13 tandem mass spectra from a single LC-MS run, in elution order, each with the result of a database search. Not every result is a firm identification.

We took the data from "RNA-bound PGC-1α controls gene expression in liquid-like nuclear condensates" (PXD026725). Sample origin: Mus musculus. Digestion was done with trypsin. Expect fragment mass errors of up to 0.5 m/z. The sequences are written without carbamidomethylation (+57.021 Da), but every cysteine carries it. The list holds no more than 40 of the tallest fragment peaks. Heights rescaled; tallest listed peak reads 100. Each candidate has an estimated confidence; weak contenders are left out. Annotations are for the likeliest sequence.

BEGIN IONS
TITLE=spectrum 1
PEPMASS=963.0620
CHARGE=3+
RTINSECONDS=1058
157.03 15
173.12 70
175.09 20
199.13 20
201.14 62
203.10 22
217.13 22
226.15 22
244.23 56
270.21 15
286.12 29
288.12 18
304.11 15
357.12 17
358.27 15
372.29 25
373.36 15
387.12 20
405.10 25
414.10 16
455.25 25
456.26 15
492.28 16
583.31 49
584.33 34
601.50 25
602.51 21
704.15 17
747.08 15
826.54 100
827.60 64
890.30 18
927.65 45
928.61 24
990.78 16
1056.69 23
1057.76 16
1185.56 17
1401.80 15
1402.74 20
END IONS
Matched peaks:
173.12  a2+
201.14  b2+
226.15  y2-H2O+
244.23  y2+
270.21  b3-H2O+
288.12  b3+
357.12  b4-H2O+
372.29  y3+
601.50  y5+
826.54  y7+
827.60  y7+ iso1
890.30  b9-H2O+
927.65  y8+
928.61  y8+ iso1
990.78  y18++
1056.69  y9+
1057.76  y9+ iso1
1185.56  y10+ or b23-H2O++
1401.80  y12+
Peptide candidates:
1) AESSESDSDSDSDSSSEEETPQTQKPK (90%)
Modifications: none
Precursor error: -0.2 ppm
Species: Mus musculus
Residues the ladder does not order: A1-E2, S4-D9, S10-S15, S16-E18, P21-Q22, T23-Q24, P26-K27

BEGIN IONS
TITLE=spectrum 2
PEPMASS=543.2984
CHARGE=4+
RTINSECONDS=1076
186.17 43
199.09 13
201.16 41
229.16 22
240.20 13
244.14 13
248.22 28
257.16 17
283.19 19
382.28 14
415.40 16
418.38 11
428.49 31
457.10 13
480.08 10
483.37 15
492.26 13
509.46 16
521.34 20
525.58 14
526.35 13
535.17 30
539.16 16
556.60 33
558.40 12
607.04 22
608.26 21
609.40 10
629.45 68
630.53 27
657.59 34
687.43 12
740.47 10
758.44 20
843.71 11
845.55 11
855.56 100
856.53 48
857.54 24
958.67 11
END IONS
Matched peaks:
201.16  a2+
229.16  b2+
248.22  y2+
418.38  y4+
428.49  y8++
480.08  b9++ or y15-H2O+++
539.16  parent-H2O++++
556.60  y11++
558.40  a5+
607.04  y12++
629.45  y6+
630.53  y6+ iso1
657.59  y13++
687.43  a6+
740.47  y7-H2O+
758.44  y7+
843.71  y17++
855.56  y8+
856.53  y8+ iso1
958.67  b9+
Peptide candidates:
1) VEKKTEAATTAGKPEPNAVTK (99%)
Modifications: none
Precursor error: +0.2 ppm
Species: Mus musculus
Residues the ladder does not order: V1-E2, T5-A8, A11-K13, P16-N17, A18-V19, T20-K21

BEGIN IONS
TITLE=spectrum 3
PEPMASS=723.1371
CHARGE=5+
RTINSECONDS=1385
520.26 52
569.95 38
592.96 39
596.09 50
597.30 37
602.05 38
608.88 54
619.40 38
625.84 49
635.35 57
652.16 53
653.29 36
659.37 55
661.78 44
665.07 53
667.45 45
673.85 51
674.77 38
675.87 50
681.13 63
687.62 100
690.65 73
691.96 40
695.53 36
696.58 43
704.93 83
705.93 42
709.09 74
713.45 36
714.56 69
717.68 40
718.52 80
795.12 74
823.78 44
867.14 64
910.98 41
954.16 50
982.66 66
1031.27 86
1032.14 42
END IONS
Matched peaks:
520.26  y5+
635.35  y6+
954.16  y18++
982.66  y19++
1031.27  y20++
Peptide candidates:
1) LSGSGTHSHGNQSTTVPGSSSGPLQNHQHVDNSSGR (90%)
Modifications: none
Precursor error: -0.1 ppm
Species: Mus musculus
Residues the ladder does not order: L1-V16, S19-V30, N32-R36

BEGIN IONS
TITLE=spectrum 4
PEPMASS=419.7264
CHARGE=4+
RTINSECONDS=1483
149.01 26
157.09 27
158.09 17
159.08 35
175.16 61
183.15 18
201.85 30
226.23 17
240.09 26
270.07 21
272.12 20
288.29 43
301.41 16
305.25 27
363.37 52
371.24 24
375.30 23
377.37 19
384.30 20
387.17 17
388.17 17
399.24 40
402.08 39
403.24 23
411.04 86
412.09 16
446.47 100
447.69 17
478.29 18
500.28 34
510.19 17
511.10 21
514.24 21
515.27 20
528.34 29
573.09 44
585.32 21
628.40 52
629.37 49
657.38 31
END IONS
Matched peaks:
157.09  y1-H2O+
159.08  b2+
175.16  y1+
288.29  y2+
371.24  b4+
403.24  y3+
500.28  y4+
628.40  b13-H2O++
Peptide candidates:
1) ASVIMAFIGQSAPDIR (99%)
Modifications: none
Precursor error: +0.1 ppm
Species: Mus musculus
Residues the ladder does not order: A1-S2, V3-I4, M5-A12

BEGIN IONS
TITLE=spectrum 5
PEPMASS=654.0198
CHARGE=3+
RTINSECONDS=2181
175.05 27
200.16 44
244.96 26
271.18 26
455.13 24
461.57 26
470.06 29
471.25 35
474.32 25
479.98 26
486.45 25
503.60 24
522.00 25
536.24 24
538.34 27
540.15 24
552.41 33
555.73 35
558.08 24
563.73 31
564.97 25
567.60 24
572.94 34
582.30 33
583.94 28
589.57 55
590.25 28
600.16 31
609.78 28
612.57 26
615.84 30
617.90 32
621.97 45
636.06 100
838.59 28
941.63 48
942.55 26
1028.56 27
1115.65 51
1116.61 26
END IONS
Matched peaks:
175.05  y1+
200.16  b3+
271.18  a4+
471.25  y9++
589.57  y5+
941.63  y9+
942.55  y9+ iso1
1028.56  y10+
1115.65  y11+
Peptide candidates:
1) AGAVTSSASLSSPALAKGTQR (90%)
Modifications: none
Precursor error: -0.5 ppm
Species: Mus musculus
Residues the ladder does not order: A1-A3, V4-L10, P13-A16, K17-Q20

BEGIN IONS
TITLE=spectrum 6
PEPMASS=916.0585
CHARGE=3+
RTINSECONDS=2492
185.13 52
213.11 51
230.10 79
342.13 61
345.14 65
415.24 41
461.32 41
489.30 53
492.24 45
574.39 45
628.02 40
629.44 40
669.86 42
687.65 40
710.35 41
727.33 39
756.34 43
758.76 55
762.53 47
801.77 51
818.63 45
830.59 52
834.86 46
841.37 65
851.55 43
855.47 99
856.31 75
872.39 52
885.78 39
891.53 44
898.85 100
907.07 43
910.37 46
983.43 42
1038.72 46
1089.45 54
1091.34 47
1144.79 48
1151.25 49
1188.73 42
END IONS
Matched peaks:
230.10  b2+
345.14  b3+
492.24  y4+
629.44  y5+
855.47  y7+
907.07  y15++
910.37  parent-H2O+++
983.43  y8+
1151.25  y19++
Peptide candidates:
1) NDDTPEDFLTDQQDEKPEHSEEK (90%)
Modifications: none
Precursor error: +0.4 ppm
Species: Mus musculus
Residues the ladder does not order: N1-D2, P5-F8, L9-E15, P17-E18, S20-K23

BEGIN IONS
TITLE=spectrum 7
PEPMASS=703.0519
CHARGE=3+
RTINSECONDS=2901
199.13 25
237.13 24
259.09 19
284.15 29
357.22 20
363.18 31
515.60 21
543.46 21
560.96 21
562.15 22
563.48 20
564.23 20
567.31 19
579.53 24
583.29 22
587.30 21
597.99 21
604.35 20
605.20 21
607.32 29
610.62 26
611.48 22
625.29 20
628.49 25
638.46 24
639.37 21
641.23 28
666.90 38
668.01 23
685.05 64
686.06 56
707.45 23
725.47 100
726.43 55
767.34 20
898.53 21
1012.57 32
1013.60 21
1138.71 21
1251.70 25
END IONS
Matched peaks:
284.15  y2+
357.22  b3+
363.18  y7++
563.48  b10++
583.29  b5+
605.20  y12++
628.49  y6+
707.45  y7-H2O+
725.47  y7+
726.43  y7+ iso1
767.34  b7-H2O+
898.53  b8+
1012.57  b9+
1013.60  b9+ iso1
1251.70  b12-H2O+
Peptide candidates:
1) KEVPETTINLGSIPTGSVHK (90%)
Modifications: none
Precursor error: +0.8 ppm
Species: Mus musculus
Residues the ladder does not order: K1-V3, P4-E5, T6-I8, G11-I13, T15-V18, H19-K20

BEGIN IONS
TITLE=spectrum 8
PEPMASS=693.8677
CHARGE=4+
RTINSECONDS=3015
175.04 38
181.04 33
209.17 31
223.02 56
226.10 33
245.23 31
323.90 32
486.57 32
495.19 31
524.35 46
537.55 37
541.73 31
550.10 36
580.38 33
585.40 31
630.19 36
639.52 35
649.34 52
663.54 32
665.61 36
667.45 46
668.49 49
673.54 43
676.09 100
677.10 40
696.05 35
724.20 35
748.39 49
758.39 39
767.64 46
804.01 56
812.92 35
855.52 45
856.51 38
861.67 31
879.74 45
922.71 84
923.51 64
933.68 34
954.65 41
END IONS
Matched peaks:
175.04  y1+
580.38  y4+
639.52  b12++
667.45  y5+
668.49  b6+
748.39  y11++
767.64  b7+
Peptide candidates:
1) KLLGQQVVSPVKWEQTM[Oxidation]HSIYER (90%)
Modifications: oxidation on M17
Precursor error: -0.4 ppm
Species: Mus musculus
Residues the ladder does not order: K1-Q6, V8-K12, W13-H18, I20-E22

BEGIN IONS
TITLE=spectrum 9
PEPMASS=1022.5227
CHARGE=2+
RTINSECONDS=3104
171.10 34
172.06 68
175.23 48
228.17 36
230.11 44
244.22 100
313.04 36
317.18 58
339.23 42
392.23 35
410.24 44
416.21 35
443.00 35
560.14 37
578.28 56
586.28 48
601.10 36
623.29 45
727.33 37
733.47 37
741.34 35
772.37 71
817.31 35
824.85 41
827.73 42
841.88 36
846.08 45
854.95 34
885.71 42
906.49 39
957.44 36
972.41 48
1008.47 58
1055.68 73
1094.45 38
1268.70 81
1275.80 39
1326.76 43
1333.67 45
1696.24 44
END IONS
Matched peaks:
172.06  b2+
228.17  y2-H2O+
317.18  y3+
416.21  y4+
560.14  y11++
586.28  y6+
623.29  b7-H2O+
741.34  a9+
772.37  y8+
972.41  y10+
1275.80  y13+
Peptide candidates:
1) GNLPTGTAGGVM[Oxidation]EAGELGVAVK (90%)
Modifications: oxidation on M12
Precursor error: +0.1 ppm
Species: Mus musculus
Residues the ladder does not order: G1-N2, L3-G9, G10-V11, E13-A14, G15-E16, L17-G18, A20-K22

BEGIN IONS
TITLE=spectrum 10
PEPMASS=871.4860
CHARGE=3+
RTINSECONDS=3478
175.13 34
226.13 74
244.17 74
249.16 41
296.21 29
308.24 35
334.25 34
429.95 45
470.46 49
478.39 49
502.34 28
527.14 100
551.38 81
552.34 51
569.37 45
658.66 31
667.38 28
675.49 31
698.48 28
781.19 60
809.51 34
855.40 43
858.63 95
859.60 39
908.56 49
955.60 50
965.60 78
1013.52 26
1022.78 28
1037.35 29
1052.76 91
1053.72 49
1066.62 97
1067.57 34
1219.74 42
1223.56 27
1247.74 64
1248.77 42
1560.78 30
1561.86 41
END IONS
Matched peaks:
226.13  y2-H2O+
244.17  y2+
429.95  y8++
478.39  y9++ or b14+++
527.14  y10++
551.38  y5+
675.49  y19+++
781.19  b15++
858.63  y8+
859.60  y8+ iso1
955.60  y9+
1022.78  b20-H2O++
1052.76  y10+
1053.72  y10+ iso1
1247.74  b12+
1248.77  b12+ iso1
1560.78  b15+
Peptide candidates:
1) SGTTDKPRPPPLPSEPPPPLPPLPK (90%)
Modifications: none
Precursor error: -0.5 ppm
Species: Mus musculus
Residues the ladder does not order: S1-K6, P7-L12, P13-E15, P18-L20, P21-L23, P24-K25

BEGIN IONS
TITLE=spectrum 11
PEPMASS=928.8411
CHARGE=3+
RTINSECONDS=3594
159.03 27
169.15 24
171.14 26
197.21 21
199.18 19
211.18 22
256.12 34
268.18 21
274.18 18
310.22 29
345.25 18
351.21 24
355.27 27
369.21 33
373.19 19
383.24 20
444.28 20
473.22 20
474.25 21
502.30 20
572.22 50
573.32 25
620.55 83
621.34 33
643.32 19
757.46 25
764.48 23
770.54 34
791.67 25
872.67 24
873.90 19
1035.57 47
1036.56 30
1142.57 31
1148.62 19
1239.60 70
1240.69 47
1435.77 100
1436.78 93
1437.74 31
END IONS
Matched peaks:
159.03  a2+
169.15  b2-H2O+
256.12  b3-H2O+
274.18  b3+
345.25  a4+
355.27  b4-H2O+
369.21  y4-NH3+
373.19  b4+
444.28  a5+
572.22  y11++
620.55  y12++
764.48  b16-H2O++
1142.57  y11+
1239.60  y12+
1240.69  y12+ iso1
1435.77  y14+
1436.78  y14+ iso1
Peptide candidates:
1) VSSVVAEPVATPLVPVPPQVGSCKPGGR (60%)

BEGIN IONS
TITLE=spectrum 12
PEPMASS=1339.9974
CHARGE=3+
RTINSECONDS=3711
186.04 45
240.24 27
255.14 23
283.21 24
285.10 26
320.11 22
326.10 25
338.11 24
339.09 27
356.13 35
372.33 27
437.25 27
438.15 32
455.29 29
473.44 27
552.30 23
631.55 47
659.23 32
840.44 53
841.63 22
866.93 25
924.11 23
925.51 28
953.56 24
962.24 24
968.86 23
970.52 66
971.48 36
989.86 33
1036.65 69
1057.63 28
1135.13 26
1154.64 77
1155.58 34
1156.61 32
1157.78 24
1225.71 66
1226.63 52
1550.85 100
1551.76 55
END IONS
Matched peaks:
186.04  b2+
255.14  b3-H2O+
356.13  b4-H2O+
437.25  y7++
455.29  b5-H2O+
473.44  b5+
552.30  b6-H2O+
631.55  y5+
953.56  y8-NH3+
970.52  y8+
971.48  y8+ iso1
1057.63  y9+
1154.64  y10+
1155.58  y10+ iso1
1225.71  y11+
1226.63  y11+ iso1
1550.85  y14+
1551.76  y14+ iso1
Peptide candidates:
1) GQSTVPPCTASPEPVKAAEQMSTLPIDAPSPLENLEQK (90%)
Modifications: only the fixed ones
Precursor error: -0.2 ppm
Species: Mus musculus
Residues the ladder does not order: G1-Q2, S3-V5, P6-L24, P25-D27, L32-E33, N34-K38

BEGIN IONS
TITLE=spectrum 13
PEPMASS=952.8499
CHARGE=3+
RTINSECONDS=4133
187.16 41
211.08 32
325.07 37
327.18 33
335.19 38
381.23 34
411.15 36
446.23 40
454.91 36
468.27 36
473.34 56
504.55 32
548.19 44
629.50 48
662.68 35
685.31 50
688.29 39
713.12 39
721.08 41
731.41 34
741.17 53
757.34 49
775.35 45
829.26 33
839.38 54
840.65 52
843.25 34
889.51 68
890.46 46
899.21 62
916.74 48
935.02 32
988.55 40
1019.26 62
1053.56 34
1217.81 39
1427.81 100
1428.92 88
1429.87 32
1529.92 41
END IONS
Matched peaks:
187.16  a2+
446.23  y4+
473.34  b4+
775.35  y7+
829.26  y15++
889.51  y8+
890.46  y8+ iso1
935.02  b17++
988.55  y9+
1019.26  y19++
1217.81  y11+
1427.81  y13+
1428.92  y13+ iso1
Peptide candidates:
1) DVEEFLSPLLGKTPITQVNEVTGTLR (90%)
Modifications: none
Precursor error: -0.1 ppm
Species: Mus musculus
Residues the ladder does not order: D1-E4, F5-S7, P8-G11, K12-T13, P14-I15, T16-Q17, E20-T22, G23-R26